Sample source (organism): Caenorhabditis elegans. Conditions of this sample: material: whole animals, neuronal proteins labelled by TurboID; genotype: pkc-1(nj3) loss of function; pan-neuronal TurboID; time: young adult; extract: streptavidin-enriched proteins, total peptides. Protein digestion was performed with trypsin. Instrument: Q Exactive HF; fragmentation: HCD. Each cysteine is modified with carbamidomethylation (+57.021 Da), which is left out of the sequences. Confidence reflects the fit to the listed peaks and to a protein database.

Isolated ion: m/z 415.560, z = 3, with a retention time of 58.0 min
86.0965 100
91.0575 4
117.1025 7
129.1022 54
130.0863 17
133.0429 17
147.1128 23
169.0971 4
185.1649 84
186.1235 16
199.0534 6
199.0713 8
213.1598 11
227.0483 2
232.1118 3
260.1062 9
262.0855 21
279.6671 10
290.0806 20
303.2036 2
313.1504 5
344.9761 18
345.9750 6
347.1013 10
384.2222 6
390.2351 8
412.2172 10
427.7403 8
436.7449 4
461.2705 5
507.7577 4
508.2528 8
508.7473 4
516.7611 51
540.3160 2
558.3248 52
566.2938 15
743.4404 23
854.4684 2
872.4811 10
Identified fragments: 147.11 [y1] | 303.20 [y3] | 390.24 [y4] | 461.27 [y5] | 558.32 [y6] | 279.67 [y6^2] | 743.44 [y8] | 872.48 [y9] | 436.74 [y9^2] | 516.76 [y10^2] | 566.29 [y11^2] | 213.16 [b2] | 129.10 [y1-H2O] | 130.09 [y1-NH3] | 540.32 [y6-H2O] | 854.47 [y9-H2O] | 427.74 [y9-H2O^2] | 507.76 [y10-H2O^2] | 508.25 [y10-NH3^2] | 185.16 [a2] | 169.10 [PA internal] | 186.12 [GK internal] | 232.11 [VC-CO internal] | 260.11 [VC internal] | 262.09 [CE-CO internal] | 290.08 [CE internal] | 313.15 [PASG internal] | 347.10 [CEG internal] | 384.22 [KPAS internal] | 412.22 [EGKP internal] | 86.10 [imm. L/I] | 133.04 [imm. C(cam)]
Plausible peptides: {"LVCEGKPASGVK": "almost certain"}
Modified residues: only the fixed ones; Molecular formula: C53H93N15O17S; Intensity explained: 92%; Bond coverage: 9 of 11; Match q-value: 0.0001; From protein: Transthyretin-like protein 2 (ttr-2, P34500); Location: 33-44; Protein's organism: Caenorhabditis elegans; Observed mass: 1243.658 Da